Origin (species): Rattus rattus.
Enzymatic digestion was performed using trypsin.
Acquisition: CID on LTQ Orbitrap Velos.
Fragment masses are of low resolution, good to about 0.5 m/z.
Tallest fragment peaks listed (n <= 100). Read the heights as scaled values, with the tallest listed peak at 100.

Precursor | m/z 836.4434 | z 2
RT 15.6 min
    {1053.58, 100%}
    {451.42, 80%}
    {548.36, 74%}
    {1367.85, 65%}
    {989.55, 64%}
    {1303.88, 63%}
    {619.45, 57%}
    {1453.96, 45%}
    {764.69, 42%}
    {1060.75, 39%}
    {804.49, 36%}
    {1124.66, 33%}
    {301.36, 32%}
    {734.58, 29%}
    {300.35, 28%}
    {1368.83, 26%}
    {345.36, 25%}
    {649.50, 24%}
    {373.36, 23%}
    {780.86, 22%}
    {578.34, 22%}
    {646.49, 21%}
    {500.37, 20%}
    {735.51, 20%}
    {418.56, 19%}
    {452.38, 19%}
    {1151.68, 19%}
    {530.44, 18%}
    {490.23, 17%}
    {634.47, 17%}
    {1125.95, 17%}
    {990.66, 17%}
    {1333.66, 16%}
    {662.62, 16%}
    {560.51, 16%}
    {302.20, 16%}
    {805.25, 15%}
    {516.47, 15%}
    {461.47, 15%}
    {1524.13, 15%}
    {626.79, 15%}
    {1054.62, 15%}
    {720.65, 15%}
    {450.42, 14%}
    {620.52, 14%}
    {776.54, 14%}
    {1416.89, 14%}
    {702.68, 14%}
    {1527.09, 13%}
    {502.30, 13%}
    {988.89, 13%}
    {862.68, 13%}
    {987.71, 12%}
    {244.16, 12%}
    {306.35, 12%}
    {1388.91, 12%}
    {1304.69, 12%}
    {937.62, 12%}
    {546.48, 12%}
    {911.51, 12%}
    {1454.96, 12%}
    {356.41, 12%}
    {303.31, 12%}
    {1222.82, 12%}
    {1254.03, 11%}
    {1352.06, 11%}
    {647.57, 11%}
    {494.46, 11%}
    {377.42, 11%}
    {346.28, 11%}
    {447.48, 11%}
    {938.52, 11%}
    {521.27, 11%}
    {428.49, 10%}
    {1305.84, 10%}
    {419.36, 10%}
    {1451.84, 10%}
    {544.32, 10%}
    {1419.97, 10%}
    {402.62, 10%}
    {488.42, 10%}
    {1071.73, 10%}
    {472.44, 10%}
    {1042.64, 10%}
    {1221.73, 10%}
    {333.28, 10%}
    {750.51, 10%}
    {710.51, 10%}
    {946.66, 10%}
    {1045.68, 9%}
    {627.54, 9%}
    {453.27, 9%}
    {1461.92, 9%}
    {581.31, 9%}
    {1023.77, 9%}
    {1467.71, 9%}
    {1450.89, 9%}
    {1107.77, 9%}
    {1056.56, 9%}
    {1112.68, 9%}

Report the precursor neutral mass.
1670.872 Da, the result of (m/z minus 1.00728) times 2.

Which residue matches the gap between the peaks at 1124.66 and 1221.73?
For a gap of 97.07, the match is proline (P), with residue mass 97.05.

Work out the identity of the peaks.
451.42 y1+, 452.38 y1+ isotope, 530.44 y2-H2O+, 548.36 y2+, 619.45 y3+, 620.52 y3+ isotope, 734.58 y4+, 1053.58 b6+, 1054.62 b6+ isotope, 1124.66 b7+, 1221.73 b8+, 1254.03 y6+

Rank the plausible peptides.
- (+42.01)-M(+15.99)NDSK(+304.21)DAPK(+304.21), probability 98%

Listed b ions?
b6, b7 and b8.

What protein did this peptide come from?
Thioredoxin reductase 1, cytoplasmic (Txnrd1, O89049, Rattus norvegicus), residues 1 to 9 (other genes whose proteins hold it: 1).